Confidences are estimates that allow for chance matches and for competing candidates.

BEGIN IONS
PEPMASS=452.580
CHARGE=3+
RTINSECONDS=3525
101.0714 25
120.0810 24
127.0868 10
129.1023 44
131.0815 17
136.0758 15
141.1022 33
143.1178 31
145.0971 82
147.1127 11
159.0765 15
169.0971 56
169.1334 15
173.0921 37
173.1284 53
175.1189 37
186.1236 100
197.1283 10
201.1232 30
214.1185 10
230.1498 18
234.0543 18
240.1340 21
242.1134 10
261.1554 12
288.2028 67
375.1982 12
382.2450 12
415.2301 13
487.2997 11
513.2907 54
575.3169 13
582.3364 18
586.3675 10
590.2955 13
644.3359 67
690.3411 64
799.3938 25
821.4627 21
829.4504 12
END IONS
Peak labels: [(145.0971, "a2"), (173.0921, "b2"), (175.1189, "y1"), (242.1134, "b3-H2O"), (288.2028, "y2"), (382.2450, "internal PVK[+57.0215]"), (415.2301, "y7²⁺"), (513.2907, "y9²⁺"), (644.3359, "y6"), (829.4504, "y7")]
Best hit: TASAPVK[+57.0215]PGSDLR
Posterior probability: 0.90
Alternative assignments: none
Chemical formula: C57H98N18O20
Share of listed intensity explained: 34%

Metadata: Experimental condition: organism: Synechococcus; treatment: cyanophage infection. The peptides come from proteins digested with trypsin. Which instrument and fragmentation? Q Exactive and HCD.